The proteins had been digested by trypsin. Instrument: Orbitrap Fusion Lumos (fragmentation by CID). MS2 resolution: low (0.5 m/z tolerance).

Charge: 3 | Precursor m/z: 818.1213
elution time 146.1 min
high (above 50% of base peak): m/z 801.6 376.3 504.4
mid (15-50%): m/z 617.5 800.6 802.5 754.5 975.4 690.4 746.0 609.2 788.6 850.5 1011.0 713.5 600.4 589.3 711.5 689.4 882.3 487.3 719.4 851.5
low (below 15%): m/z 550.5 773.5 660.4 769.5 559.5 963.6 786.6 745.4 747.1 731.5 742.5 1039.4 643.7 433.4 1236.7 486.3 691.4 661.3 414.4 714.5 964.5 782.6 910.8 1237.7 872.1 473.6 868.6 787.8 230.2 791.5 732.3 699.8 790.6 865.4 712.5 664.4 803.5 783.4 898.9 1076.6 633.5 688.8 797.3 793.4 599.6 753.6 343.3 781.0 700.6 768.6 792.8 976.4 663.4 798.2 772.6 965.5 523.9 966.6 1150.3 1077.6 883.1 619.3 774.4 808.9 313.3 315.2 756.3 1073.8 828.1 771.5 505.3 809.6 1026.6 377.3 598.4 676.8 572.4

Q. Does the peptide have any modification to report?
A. Yes, the peptide carries a TMT 6/10/11-plex tag on the N-terminus, carbamidomethylation on C11, carbamidomethylation on C14 and a TMT 6/10/11-plex tag on K19.

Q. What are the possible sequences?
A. (+229.16)-TAPVLPHTAVC(+57.02)LLC(+57.02)GEAGK(+229.16) - 99%

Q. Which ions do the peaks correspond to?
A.
- y1, 376.3
- y2, 433.4
- y3, 504.4
- y4, 633.5
- y5, 690.4
- y6, 850.5
- y7, 963.6
- y8, 1076.6
- y9, 1236.7
- y12++, 754.5
- b4, 598.4
- b5, 711.5
- b9++, 559.5
- b10++, 609.2
- b14++, 882.3
- b15++, 910.8
- b16++, 975.4
- b18++, 1039.4
- y3-H2O, 486.3
- y3-NH3, 487.3
- b6-H2O, 790.6
- b9-H2O++, 550.5
- b12++ or y12-H2O++, 745.4
- y1 M+1, 377.3
- y3 M+1, 505.3
- y5 M+1, 691.4
- b5 M+1, 712.5
- y6 M+1, 851.5
- y7 M+1, 964.5
- y8 M+1, 1077.6
- y9 M+1, 1237.7

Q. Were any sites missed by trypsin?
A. Zero.

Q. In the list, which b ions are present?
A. b4, b5, b9, b10, b14, b15, b16 and b18.

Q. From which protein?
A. F-box/LRR-repeat protein 19 (FBXL19, Q6PCT2), residues 78 to 96.

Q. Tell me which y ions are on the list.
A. y1, y2, y3, y4, y5, y6, y7, y8, y9 and y12.